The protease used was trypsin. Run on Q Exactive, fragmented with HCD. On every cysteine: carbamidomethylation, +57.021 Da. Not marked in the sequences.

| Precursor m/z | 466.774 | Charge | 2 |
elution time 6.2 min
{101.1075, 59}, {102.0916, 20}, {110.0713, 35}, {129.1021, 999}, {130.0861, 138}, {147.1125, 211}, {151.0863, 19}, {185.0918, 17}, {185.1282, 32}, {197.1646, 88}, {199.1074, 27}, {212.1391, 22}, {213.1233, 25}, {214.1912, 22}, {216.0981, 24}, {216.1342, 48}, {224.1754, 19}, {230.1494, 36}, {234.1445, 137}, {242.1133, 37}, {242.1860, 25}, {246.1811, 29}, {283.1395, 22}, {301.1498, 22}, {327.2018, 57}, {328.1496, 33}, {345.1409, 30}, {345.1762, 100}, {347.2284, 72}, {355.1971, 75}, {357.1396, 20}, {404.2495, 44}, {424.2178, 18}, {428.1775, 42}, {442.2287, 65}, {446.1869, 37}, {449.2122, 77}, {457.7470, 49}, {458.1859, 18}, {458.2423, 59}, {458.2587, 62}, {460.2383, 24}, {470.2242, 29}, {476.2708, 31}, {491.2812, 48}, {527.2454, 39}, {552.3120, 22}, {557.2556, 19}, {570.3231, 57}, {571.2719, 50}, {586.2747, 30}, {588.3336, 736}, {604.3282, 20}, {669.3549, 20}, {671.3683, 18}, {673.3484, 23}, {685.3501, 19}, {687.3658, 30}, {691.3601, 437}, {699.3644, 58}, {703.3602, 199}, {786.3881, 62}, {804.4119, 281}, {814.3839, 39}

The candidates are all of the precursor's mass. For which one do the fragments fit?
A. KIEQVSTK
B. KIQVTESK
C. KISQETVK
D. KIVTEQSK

The answer is C. Number of matched b and y ions: 3 for A, 4 for B, 8 for C and 4 for D.

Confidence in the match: 99%
Peak annotations:
129.1021 → y1-H2O
691.3601 → y6
147.1125 → y1
130.0861 → y1-NH3
347.2284 → y3
458.2587 → p-NH3²⁺
101.1075 → a1
446.1869 → int(SQET)
476.2708 → y4
345.1409 → int(SQE)
687.3658 → b6
246.1811 → y2
242.1860 → b2
673.3484 → y6-H2O
214.1912 → a2
669.3549 → b6-H2O
604.3282 → y5
224.1754 → b2-H2O
Looks chimeric with: KTDPSGLSK/2 at m/z 466.76, with b2 230.1494, y2 234.1445, b3 345.1762, y4 404.2495, b4 442.2287, y5 491.2812, y6 588.3336, b7 699.3644, y7 703.3602, y8 804.4119